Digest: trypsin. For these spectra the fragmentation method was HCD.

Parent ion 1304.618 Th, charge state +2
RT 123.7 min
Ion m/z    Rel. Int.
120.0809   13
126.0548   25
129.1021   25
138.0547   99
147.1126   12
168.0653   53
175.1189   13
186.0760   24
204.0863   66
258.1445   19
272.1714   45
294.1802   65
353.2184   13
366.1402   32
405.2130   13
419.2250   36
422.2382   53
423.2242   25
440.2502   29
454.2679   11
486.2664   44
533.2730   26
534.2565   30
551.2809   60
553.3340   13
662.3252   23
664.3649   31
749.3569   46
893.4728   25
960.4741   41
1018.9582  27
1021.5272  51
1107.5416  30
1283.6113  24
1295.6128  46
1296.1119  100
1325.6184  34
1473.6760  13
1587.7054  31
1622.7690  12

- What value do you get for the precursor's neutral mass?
  It comes to 2607.221 Da, via (m/z − 1.00728) × 2.

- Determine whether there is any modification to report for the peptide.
  No modifications to list.

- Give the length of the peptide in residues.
  The peptide has 23 residues.

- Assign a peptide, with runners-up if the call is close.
  RTVEGGSSSVFSMFDQTQIQEFK (high)

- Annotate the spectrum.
  147.1126 y1, 294.1802 y2, 423.2242 y3, 551.2809 y4, 664.3649 y5, 893.4728 y7, 1021.5272 y8, 486.2664 b4, 960.4741 b10, 1107.5416 b11, 1325.6184 b13, 1587.7054 b15, 129.1021 y1-H2O, 405.2130 y3-H2O, 533.2730 y4-H2O, 534.2565 y4-NH3, 1295.6128 parent-H2O 2+, 1296.1119 parent-NH3 2+, 120.0809 imm(F)